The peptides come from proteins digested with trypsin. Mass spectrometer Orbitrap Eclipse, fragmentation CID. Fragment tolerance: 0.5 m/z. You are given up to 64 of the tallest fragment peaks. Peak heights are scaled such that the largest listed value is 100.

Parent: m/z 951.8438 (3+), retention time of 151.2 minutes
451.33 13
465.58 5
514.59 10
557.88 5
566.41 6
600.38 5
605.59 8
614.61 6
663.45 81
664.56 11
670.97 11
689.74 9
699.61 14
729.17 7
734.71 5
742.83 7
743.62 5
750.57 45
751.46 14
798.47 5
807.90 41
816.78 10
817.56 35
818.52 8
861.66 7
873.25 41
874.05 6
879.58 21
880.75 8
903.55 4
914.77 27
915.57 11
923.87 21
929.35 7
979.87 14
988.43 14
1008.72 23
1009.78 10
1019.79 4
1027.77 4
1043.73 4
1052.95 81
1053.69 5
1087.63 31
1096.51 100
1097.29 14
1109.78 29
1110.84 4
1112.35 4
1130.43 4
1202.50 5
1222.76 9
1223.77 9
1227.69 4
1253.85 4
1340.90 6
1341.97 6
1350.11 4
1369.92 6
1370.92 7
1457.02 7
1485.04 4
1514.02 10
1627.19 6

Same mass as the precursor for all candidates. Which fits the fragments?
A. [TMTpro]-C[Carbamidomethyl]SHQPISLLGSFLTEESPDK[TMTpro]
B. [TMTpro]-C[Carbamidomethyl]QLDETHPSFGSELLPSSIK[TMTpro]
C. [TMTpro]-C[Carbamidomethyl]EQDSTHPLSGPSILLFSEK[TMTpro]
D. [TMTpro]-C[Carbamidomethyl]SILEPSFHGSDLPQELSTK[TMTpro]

A. Ion types: b and y; matched: 34 for A, 4 for B, 7 for C and 6 for D.

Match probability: 90%
Peak identities: 1096.51 -> b17 2+, 663.45 -> y3, 1052.95 -> b16 2+, 750.57 -> y4, 873.25 -> b13 2+, 817.56 -> b4, 1109.78 -> y7, 1008.72 -> y6, 923.87 -> b14 2+, 879.58 -> y5, 699.61 -> b10 2+, 751.46 -> y4 isotope, 988.43 -> b15 2+, 451.33 -> y1, 670.97 -> b9 2+, 664.56 -> y3 isotope, 1009.78 -> y6 isotope, 514.59 -> b6 2+, 816.78 -> b12 2+, 1514.02 -> y11, 1222.76 -> y8, 605.59 -> b8-H2O 2+, 880.75 -> y5 isotope, 818.52 -> b4 isotope, 1457.02 -> y10, 729.17 -> y10 2+, 1340.90 -> b9, 614.61 -> b8 2+, 1369.92 -> y9, 1341.97 -> b9 isotope, 566.41 -> y2, 1202.50 -> b19 2+, 465.58 -> b1, 557.88 -> b7 2+, 1027.77 -> b6, 1227.69 -> b8, 1043.73 -> b16-H2O 2+, 1110.84 -> y7 isotope, 1485.04 -> b11